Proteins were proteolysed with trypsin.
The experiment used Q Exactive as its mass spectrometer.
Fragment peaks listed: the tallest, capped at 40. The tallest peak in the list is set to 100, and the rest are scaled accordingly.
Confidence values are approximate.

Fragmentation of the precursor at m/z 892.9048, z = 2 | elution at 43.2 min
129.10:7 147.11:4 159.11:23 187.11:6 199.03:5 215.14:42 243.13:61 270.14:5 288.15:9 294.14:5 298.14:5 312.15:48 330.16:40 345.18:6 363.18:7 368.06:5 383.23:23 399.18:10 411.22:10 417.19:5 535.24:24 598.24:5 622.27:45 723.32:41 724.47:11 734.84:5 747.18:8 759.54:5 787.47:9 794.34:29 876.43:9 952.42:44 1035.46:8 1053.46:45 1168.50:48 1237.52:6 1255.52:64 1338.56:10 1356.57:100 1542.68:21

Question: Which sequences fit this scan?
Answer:
1) LESVTSDTGTATSGDESK - 99%

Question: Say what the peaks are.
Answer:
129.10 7 y1-18
147.11 4 y1
159.11 23 int(SV-28)
187.11 6 int(SV)
199.03 5 unassigned
215.14 42 a2
243.13 61 b2
270.14 5 int(SVT-18)
288.15 9 int(SVT)
294.14 5 unassigned
298.14 5 unassigned
312.15 48 b3-18
330.16 40 b3
345.18 6 y3-18
363.18 7 y3
368.06 5 unassigned
383.23 23 unassigned
399.18 10 unassigned
411.22 10 b4-18
417.19 5 unassigned
535.24 24 y5
598.24 5 unassigned
622.27 45 y6
723.32 41 y7
724.47 11 unassigned
734.84 5 unassigned
747.18 8 unassigned
759.54 5 unassigned
787.47 9 unassigned
794.34 29 y8
876.43 9 unassigned
952.42 44 y10
1035.46 8 y11-18
1053.46 45 y11
1168.50 48 y12
1237.52 6 y13-18
1255.52 64 y13
1338.56 10 y14-18
1356.57 100 y14
1542.68 21 y16

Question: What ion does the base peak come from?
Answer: That's y14 at m/z 1356.57, in other words the last 14 residues (TSDTGTATSGDESK), charge 1+.

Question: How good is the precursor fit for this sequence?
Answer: Calculation gives m/z 892.9052, hence an error of -0.5 ppm.

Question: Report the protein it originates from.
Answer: ABC-type glutathione-S-conjugate transporter (MEDL_58074, A0A8S3UR05), residues 860 to 877; number of other genes with the same peptide: 2.